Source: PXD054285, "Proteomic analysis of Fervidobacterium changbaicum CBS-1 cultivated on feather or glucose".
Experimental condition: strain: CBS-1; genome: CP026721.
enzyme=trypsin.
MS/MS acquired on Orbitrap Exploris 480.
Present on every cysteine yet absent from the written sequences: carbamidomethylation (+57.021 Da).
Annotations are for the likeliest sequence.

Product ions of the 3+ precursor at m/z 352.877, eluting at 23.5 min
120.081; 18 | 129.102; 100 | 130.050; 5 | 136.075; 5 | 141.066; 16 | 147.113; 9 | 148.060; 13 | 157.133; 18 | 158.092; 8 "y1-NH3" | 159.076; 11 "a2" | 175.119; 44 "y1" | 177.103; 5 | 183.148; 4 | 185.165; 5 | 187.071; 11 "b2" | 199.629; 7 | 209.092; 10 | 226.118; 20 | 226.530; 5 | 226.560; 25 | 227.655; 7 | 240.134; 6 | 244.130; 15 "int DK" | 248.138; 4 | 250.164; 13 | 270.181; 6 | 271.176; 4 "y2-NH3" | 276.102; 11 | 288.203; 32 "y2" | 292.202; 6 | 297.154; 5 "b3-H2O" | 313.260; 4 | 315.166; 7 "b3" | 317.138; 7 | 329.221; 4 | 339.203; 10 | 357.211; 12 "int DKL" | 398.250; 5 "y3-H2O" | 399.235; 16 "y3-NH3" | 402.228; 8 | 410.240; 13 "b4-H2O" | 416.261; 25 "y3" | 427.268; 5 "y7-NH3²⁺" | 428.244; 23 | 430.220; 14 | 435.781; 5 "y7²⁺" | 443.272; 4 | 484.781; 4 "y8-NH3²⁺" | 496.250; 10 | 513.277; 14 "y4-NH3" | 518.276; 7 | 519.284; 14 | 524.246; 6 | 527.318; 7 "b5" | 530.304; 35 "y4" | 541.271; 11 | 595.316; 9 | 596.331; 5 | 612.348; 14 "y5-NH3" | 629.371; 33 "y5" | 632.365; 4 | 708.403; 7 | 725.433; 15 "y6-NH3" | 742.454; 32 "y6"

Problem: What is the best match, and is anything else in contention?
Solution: ADKLVNQLR
Assignment confidence: 99%

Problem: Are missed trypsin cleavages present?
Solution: No cut occurred after K3, so the count is 1.

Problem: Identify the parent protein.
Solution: ABC transporter substrate-binding protein (CBS1_02065, A0ABX5QQP1), residues 150 to 158.

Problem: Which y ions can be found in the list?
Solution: y1, y2, y3, y4, y5, y6 and y7.